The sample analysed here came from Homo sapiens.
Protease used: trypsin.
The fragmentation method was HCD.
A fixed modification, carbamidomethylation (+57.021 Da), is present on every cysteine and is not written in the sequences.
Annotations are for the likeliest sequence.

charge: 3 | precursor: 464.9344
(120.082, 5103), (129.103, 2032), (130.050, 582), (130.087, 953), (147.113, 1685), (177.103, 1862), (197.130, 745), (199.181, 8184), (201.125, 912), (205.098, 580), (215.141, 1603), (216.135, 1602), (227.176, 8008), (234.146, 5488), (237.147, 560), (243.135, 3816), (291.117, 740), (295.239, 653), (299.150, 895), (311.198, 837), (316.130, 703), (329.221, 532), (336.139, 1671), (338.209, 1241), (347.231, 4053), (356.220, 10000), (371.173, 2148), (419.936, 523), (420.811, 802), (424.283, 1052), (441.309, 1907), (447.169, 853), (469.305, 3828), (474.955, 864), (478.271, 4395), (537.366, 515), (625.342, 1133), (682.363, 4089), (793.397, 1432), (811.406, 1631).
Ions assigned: 356.22 [b3+]; 199.18 [a2+]; 227.18 [b2+]; 234.15 [y2+]; 120.08 [immonium F]; 478.27 [y4+]; 682.36 [y6+]; 347.23 [y3+]; 469.31 [b4+]; 243.14 [internal LE]; 129.10 [y1-H2O+]; 441.31 [a4+]; 177.10 [internal GF-CO]; 147.11 [y1+]; 336.14 [internal GFM]; 811.41 [y7+]; 215.14 [internal LE-CO]; 216.14 [y2-H2O+]; 793.40 [y7-H2O+]; 338.21 [b3-H2O+]; 625.34 [y5+]; 130.09 [y1-NH3+]; 201.13 [internal LS]; 205.10 [internal GF]; 329.22 [y3-H2O+]
Possible sequences: {"LLELIEGFMLSK": "confident, 99%"}
Modified residues: none; Formula: C65H109N13O18S; Calculated monoisotopic mass: 1391.7734 Da; Precursor mass error: +5.7 ppm; Protein match: Probable bifunctional dTTP/UTP pyrophosphatase/methyltransferase protein (ASMTL, O95671); Location: 288-299; Organism: Homo sapiens; Residues whose order the peaks leave open: none